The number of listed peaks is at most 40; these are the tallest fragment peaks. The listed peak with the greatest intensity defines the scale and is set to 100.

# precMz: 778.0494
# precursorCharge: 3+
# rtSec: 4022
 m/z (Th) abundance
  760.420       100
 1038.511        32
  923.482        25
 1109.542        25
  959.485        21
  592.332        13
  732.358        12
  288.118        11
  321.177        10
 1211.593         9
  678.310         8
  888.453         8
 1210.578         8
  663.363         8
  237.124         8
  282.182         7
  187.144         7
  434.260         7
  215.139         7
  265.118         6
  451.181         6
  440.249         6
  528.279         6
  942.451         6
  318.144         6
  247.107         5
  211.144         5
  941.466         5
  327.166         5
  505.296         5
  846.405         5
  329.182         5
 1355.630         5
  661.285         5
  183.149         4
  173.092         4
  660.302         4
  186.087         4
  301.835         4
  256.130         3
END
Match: ITYNGEPLAYTADYPASALSSK (very high, 99%)
Monoisotopic mass: 2331.1271 Da
Error: -0.3 ppm
Matched intensity: 85%
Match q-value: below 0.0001
From protein: Beta-hexosaminidase (SMACR_04610, A0A8S9A4X4)
Organism: Sordaria macrospora
Order not fixed by the main ion series: I1-T2, Y3-E6, P7-L8, Y10-T11, S20-K22
Identified fragments: 173.092 = TA internal, 183.149 = PL-CO internal, 187.144 = a2, 211.144 = PL internal, 215.139 = b2, 237.124 = TY-CO internal, 247.107 = TY-H2O internal, 256.130 = PAS internal, 265.118 = TY internal, 282.182 = PLA internal, 288.118 = TAD internal, 321.177 = y3, 327.166 = PASA internal, 434.260 = y4, 440.249 = PASAL internal, 451.181 = YTAD internal, 505.296 = y5, 592.332 = y6, 660.302 = b6-H2O, 661.285 = b6-NH3, 663.363 = y7, 678.310 = b6, 760.420 = y8, 888.453 = b8, 923.482 = y9, 941.466 = b9-H2O, 942.451 = b9-NH3, 959.485 = b9, 1038.511 = y10, 1109.542 = y11

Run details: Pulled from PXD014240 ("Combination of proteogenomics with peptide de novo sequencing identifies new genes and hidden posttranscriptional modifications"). Biological source: Sordaria macrospora. Recorded for this sample: strain: R19027 (wild type); genotype: wild type; genome: PRJNA391581; material: mycelium; time: 7 days; medium: BMM liquid medium; method: trypsin digestion, pH 8. For digestion, trypsin was used.